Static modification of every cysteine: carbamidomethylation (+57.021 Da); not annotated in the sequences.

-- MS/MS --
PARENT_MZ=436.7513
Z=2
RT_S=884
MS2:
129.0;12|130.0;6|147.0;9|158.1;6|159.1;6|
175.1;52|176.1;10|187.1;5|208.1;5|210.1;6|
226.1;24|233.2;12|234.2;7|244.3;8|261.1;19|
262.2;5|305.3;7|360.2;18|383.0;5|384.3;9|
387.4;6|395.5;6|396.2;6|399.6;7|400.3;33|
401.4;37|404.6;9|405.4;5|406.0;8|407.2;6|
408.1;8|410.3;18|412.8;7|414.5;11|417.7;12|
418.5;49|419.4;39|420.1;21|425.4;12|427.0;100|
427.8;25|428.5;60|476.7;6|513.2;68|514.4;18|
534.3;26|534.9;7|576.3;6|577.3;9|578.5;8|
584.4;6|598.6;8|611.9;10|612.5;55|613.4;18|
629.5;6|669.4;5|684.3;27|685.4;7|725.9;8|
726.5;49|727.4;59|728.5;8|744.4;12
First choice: GADGVRGLK (confident, 98%)
Mods: none
Chemical formula: C36H65N13O12
Calculated monoisotopic mass: 871.4876 Da
Precursor error: +0.6 ppm
Cleavages seen: 4 of 8
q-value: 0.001
From protein: Collagen alpha-1(XI) chain (Col11a1, Q61245)
Protein's organism: Mus musculus
Observed mass: 871.488 Da
Stretches of unproven order: G1-A2, G4-V5, R6-L8
Fragment annotation: 629.5 y6, 744.4 y7, 244.3 b3, 400.3 b5, 726.5 b8, 226.1 b3-H2O

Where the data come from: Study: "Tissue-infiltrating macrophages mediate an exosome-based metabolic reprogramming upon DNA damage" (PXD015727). The sample under study is from Mus musculus. enzyme=trypsin. Instrument | LTQ Orbitrap. Low-resolution MS/MS; allow 0.5 m/z on fragment masses.